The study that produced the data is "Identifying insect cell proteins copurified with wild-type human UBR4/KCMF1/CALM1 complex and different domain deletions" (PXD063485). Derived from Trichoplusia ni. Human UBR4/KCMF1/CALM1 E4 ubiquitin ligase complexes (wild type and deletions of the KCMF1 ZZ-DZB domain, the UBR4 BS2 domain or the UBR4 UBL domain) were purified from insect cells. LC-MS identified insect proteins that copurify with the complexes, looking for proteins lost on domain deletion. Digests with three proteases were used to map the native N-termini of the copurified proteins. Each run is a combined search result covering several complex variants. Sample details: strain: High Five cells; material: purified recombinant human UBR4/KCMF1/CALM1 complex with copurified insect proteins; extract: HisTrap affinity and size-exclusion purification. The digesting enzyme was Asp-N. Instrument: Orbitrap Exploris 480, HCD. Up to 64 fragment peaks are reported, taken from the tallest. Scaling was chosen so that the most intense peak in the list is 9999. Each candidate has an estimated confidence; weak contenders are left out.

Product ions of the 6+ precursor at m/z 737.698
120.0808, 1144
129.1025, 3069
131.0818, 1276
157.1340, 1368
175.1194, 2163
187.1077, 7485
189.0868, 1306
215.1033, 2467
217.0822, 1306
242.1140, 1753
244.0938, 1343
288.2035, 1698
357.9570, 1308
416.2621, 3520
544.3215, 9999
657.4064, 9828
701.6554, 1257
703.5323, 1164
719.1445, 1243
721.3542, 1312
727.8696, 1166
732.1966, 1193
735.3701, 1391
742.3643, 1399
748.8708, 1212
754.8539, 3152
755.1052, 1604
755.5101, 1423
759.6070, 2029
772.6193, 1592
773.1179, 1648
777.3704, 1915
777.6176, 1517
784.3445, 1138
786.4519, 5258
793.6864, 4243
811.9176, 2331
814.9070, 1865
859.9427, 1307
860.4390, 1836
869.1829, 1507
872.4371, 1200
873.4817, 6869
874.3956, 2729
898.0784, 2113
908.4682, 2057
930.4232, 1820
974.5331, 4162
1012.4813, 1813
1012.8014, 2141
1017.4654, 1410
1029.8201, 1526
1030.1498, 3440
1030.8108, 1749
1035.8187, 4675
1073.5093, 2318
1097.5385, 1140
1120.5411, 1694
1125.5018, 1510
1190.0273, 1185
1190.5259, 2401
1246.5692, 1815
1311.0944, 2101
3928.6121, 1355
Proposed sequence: DQKSQEVDSKSREC[Carbamidomethyl]DQLSEELQAKQSALASATSELQQLR (90%)
Modified residues: carbamidomethylation on C14
Explained intensity: 52%
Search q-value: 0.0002
Protein match: Kinesin-like protein (LOC113504608, A0A7E5WR31)
Taxon: Trichoplusia ni
What each peak is: 175.1194 [y1], 187.1077 [int VD-CO], 189.0868 [int TS], 215.1033 [int VD], 217.0822 [int SE], 244.0938 [b2], 288.2035 [y2], 416.2621 [y3], 544.3215 [y4], 657.4064 [y5], 786.4519 [y6], 793.6864 [b20³⁺], 873.4817 [y7], 930.4232 [b8], 974.5331 [y8], 1035.8187 [b27³⁺], 1073.5093 [b28³⁺], 1125.5018 [b19²⁺], 1190.0273 [b20²⁺], 1190.5259 [b20²⁺ 13C], 1246.5692 [b21²⁺]